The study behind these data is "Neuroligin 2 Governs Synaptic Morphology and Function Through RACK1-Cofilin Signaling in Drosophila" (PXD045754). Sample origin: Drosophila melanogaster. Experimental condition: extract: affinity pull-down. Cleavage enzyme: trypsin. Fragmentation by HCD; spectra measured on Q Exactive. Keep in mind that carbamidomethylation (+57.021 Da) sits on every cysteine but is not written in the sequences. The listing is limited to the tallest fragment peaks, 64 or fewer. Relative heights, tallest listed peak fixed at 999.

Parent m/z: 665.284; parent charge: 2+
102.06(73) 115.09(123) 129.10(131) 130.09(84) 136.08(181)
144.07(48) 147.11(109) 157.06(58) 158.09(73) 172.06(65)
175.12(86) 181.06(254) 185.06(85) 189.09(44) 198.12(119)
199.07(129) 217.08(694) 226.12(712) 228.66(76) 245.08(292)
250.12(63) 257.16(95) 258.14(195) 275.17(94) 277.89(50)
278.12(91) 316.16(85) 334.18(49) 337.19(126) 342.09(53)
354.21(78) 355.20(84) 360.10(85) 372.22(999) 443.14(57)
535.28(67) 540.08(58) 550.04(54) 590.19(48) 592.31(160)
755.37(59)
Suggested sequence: DEDTNYGYPQK (secure, 99%)
Mods: none; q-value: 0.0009; Protein: Small ribosomal subunit protein RACK1 (Rack1, O18640); Taxon: Drosophila melanogaster
Matched peaks:
102.06(73) [immonium E] 115.09(123) [?] 129.10(131) [y1-H2O] 130.09(84) [y1-NH3] 136.08(181) [immonium Y]
144.07(48) [?] 147.11(109) [y1] 157.06(58) [?] 158.09(73) [?] 172.06(65) [?]
175.12(86) [?] 181.06(254) [?] 185.06(85) [?] 189.09(44) [?] 198.12(119) [int(PQ-CO)]
199.07(129) [?] 217.08(694) [a2] 226.12(712) [int(PQ)] 228.66(76) [?] 245.08(292) [b2]
250.12(63) [int(NY-CO)] 257.16(95) [y2-H2O] 258.14(195) [y2-NH3] 275.17(94) [y2] 277.89(50) [?]
278.12(91) [int(NY)] 316.16(85) [?] 334.18(49) [?] 337.19(126) [?] 342.09(53) [b3-H2O]
354.21(78) [y3-H2O] 355.20(84) [y3-NH3] 360.10(85) [b3] 372.22(999) [y3] 443.14(57) [b4-H2O]
535.28(67) [y4] 540.08(58) [?] 550.04(54) [?] 590.19(48) [?] 592.31(160) [y5]
755.37(59) [y6]